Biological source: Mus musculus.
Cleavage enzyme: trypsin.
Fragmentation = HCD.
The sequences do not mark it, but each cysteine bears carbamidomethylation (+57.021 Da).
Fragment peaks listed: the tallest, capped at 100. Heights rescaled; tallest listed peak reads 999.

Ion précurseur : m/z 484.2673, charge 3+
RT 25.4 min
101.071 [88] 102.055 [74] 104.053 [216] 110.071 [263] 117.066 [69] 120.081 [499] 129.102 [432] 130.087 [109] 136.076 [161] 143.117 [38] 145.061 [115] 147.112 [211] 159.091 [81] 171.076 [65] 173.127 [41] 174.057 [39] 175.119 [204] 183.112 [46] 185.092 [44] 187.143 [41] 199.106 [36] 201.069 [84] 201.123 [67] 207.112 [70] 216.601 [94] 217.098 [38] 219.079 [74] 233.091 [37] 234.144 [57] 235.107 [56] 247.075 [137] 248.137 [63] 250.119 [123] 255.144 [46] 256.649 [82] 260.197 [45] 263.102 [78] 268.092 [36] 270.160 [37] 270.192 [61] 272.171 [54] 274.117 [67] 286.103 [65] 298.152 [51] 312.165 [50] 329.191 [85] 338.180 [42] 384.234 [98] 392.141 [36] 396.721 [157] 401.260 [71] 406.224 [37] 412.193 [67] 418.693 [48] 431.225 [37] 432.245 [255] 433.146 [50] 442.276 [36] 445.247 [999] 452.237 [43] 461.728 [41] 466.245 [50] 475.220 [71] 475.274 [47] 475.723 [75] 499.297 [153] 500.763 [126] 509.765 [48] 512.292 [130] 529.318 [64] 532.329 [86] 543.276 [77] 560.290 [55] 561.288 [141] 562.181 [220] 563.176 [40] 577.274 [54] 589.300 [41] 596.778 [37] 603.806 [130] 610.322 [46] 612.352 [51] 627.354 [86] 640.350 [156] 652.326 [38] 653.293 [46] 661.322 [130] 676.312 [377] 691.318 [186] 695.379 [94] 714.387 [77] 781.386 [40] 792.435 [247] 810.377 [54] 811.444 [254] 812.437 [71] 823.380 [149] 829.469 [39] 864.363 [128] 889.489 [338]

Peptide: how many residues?
Its length is 13 residues.

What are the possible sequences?
RLNQQPSQGLGPR (prob. 99%)

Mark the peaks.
{"Imm-Q": 101.071, "y1+": 175.119, "b4-NH3++": 248.137, "y2-NH3+": 255.144, "b4++": 256.649, "b2+": 270.192, "y2+": 272.171, "y3-NH3+": 312.165, "y3+": 329.191, "b3+": 384.234, "y8++": 406.224, "y4+": 442.276, "y5+": 499.297, "b4+": 512.292, "y6-NH3+": 610.322, "a5+": 612.352, "y6+": 627.354, "b5+": 640.350, "y7+": 714.387, "y8+": 811.444}